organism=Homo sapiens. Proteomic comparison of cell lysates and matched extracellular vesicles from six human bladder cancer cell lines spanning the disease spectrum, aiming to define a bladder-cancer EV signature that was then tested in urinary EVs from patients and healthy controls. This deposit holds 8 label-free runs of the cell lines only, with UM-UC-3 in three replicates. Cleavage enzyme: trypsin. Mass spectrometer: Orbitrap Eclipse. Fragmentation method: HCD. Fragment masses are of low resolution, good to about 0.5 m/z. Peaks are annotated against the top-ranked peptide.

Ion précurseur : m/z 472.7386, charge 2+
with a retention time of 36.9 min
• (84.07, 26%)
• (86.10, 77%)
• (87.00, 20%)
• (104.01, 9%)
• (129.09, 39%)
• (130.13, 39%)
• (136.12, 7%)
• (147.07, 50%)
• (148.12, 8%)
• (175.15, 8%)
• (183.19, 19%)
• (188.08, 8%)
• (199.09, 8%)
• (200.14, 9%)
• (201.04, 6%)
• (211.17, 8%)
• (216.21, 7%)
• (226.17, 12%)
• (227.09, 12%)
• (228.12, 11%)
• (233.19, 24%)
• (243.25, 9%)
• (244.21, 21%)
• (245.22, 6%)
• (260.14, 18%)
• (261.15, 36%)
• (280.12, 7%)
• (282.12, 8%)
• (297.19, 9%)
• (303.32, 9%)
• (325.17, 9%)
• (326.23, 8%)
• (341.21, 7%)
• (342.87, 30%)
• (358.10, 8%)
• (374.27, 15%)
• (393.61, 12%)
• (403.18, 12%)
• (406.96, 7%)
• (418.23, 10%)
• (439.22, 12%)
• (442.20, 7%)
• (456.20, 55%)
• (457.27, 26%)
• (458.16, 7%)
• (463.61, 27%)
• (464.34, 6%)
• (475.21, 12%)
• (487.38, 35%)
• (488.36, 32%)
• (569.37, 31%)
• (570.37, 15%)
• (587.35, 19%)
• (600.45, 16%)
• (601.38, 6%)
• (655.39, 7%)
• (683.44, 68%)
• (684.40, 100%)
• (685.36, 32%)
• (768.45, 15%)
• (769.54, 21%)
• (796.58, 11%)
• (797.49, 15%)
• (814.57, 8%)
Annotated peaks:
147.07 → y1
261.15 → y2
358.10 → y3
487.38 → y4
685.36 → y6
260.14 → b3
587.35 → b6
684.40 → b7
129.09 → y1-H2O
243.25 → y2-H2O
341.21 → y3-NH3
768.45 → y7-H2O
244.21 → y4^2+ or y2-NH3
463.61 → prec-H2O^2+
Proposed peptides: {"SATTPEPNK": "fairly confident, 95%"}
Chemical formula: C39H65N11O16; Calculated monoisotopic mass: 943.4611 Da; Precursor mass error: +1.7 ppm; Intensity explained: 34%; Bonds covered: 5 of 8; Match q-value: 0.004; Source protein: Gamma-aminobutyric acid receptor subunit alpha-2 (GABRA2, P47869); Protein positions: 390-398; Species: Homo sapiens